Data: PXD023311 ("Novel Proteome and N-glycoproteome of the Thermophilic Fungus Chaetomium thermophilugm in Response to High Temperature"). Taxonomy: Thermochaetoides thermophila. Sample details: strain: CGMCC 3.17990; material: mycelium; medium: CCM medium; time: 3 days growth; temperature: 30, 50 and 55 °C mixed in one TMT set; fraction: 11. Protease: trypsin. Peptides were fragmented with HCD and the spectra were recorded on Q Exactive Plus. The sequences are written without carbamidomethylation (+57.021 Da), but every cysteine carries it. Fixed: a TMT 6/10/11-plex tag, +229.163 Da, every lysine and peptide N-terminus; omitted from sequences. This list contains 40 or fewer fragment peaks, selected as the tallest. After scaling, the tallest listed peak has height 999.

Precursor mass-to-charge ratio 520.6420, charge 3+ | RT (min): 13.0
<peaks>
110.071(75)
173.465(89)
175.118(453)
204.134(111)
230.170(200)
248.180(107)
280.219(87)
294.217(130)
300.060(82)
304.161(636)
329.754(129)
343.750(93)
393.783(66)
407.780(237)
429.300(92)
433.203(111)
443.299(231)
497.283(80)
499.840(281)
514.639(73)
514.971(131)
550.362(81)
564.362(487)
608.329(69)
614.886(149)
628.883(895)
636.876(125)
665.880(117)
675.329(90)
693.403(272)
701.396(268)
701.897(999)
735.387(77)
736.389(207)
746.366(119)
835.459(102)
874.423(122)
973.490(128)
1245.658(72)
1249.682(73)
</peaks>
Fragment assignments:
  175.118 y_1 +R
  304.161 y_2 +E
  433.203 y_3 +Q[Deamidated]
  675.329 y_5 +LE
  746.366 y_6 +A
  874.423 y_7 +Q
  973.490 y_8 +V
  294.217 b_1 2+ +K
  343.750 b_2 2+ +V
  407.780 b_3 2+ +Q
  443.299 b_4 2+ +A
  499.840 b_5 2+ +L
  564.362 b_6 2+ +E
  628.883 b_7 2+ +Q[Deamidated]
  693.403 b_8 2+ +E
  514.639 prec-H2O 3+
  514.971 prec-NH3 3+
  230.170 whole tag
Peptide: KVQALEQ[Deamidated]ER
Reliability: near certain, 99%
Modified residues: deamidation on Q7; Chemical formula: C62[13C]8H120N16[15N]2O21; Precursor error: -2.7 ppm; From protein: Putative tropomyosin protein (CTHT_0027890, G0S7E8); Position in protein: 122-130; Protein's organism: Chaetomium thermophilum